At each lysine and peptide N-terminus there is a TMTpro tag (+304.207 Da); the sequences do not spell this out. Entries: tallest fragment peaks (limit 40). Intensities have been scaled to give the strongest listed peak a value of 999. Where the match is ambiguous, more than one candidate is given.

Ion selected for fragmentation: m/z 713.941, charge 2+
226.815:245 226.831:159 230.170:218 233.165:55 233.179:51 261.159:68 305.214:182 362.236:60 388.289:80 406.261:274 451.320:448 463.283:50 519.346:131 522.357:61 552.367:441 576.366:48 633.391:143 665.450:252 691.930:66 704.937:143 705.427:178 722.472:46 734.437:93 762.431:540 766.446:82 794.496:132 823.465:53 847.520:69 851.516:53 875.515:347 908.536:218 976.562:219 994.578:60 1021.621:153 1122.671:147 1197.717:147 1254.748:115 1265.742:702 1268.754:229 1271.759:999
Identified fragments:
- y1 +K, 451.32
- y2 +T, 552.37
- y3 +I, 665.45
- y4 +E, 794.50
- y5 +N, 908.54
- y6 +L, 1021.62
- b1 +T, 406.26
- b2 +L, 519.35
- b3 +N, 633.39
- b4 +E, 762.43
- b5 +I, 875.52
- b6 +T, 976.56
- a4, 734.44
- a5, 847.52
- p-H2O++, 704.94
- p-NH3++, 705.43
- intact tag, 305.21
Rank 1: TLNEITK, high
PTMs: only the fixed ones
Calculated mass: 1425.8688 Da
Share of listed intensity explained: 51%
Bond coverage: 6 of 6
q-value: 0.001
From protein: Zinc protease (Bd3869, Q6MGQ5)
Protein's organism: Bdellovibrio bacteriovorus
Stretches of unproven order: none

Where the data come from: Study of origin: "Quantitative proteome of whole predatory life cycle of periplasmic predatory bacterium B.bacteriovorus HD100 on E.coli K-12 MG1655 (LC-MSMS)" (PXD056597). Organism: Bdellovibrio bacteriovorus HD100. Experimental condition: strain: HD100 and K-12 MG1655; material: cell pellet; genotype: wild type; medium: Ca/HEPES buffer. Digestion was done with trypsin. Acquisition instrument: Orbitrap Fusion Lumos.